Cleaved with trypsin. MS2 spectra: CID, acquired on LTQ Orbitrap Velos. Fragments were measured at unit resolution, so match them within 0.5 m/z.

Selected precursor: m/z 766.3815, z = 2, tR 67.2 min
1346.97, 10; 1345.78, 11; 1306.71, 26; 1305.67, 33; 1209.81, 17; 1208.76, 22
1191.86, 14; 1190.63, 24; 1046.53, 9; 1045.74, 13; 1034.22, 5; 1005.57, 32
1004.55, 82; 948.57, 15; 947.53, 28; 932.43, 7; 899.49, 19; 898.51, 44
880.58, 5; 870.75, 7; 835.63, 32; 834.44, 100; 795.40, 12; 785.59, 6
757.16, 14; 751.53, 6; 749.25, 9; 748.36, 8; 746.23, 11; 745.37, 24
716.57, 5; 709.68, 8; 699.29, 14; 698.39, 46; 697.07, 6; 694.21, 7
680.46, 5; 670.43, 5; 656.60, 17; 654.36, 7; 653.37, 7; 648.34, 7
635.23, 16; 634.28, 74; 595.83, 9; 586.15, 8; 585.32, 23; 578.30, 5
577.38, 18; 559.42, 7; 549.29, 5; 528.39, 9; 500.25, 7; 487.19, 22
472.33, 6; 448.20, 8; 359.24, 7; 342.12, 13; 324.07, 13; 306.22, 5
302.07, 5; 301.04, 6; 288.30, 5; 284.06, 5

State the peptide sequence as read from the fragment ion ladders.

Neutral mass 1530.748 Da (precursor m/z 766.3815, 2+).

Series: y; read from: C-terminus; start: water plus a proton (19.018):
y 324.07: +305.05 = a gap of unknown composition
y 487.19: +163.12 = Y
y 634.28: +147.09 = F
y 834.44: +200.16 = a gap consistent with A + E, or C + P, or L/I + S, or T + V
y 947.53: +113.09 = L/I
y 1004.55: +57.02 = G
y 1190.63: +186.08 = W
y 1305.67: +115.04 = D
Last y ion to MH+: 226.09 = a gap consistent with E + P, or L/I + L/I

b ions read from the N-terminal end; the starting point is a proton (1.007):
b 342.12: +341.11 = a gap of unknown composition
b 528.39: +186.27 = W
b 585.32: +56.93 = G
b 698.39: +113.07 = L/I
b 898.51: +200.12 = a gap consistent with A + E, or C + P, or L/I + S, or T + V
b 1208.76: +310.25 = a gap consistent with F + Y, or M(+15.99) + Y
b 1345.78: +137.02 = H
Interval from the last b ion to the full peptide (MH+ less H2O): 167.97 = a gap consistent with A + P

Sequence with mass gaps: <gap 226.09>DWGL<gap 200.12>FYH<gap 167.97>. Read L as L or I.

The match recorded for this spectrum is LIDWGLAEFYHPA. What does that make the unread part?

226.09: LI, 226.168 by calculation
200.12: AE, 200.080 by calculation
167.97: PA, 168.090 by calculation
Peptide mass: 1530.751 Da (calculated).

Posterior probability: 99%
Peaks accounted for: y3-H2O at 306.22 | y3 at 324.07 | b3 at 342.12 | y4 at 487.19 | a4 at 500.25 | b4 at 528.39 | b5 at 585.32 | b5 iso1 at 586.15 | y10 2+ at 595.83 | y5 at 634.28 | y5 iso1 at 635.23 | y11 2+ at 653.37 | a6 at 670.43 | b6-H2O at 680.46 | b6 at 698.39 | b6 iso1 at 699.29 | y6-H2O at 745.37 | y6-H2O iso1 at 746.23 | b7-H2O at 751.53 | y7 at 834.44 | y7 iso1 at 835.63 | b8-H2O at 880.58 | b8 at 898.51 | b8 iso1 at 899.49 | y8 at 947.53 | y8 iso1 at 948.57 | y9 at 1004.55 | y9 iso1 at 1005.57 | y10 at 1190.63 | b10 at 1208.76 | b10 iso1 at 1209.81 | y11 at 1305.67 | y11 iso1 at 1306.71 | b11 at 1345.78 | b11 iso1 at 1346.97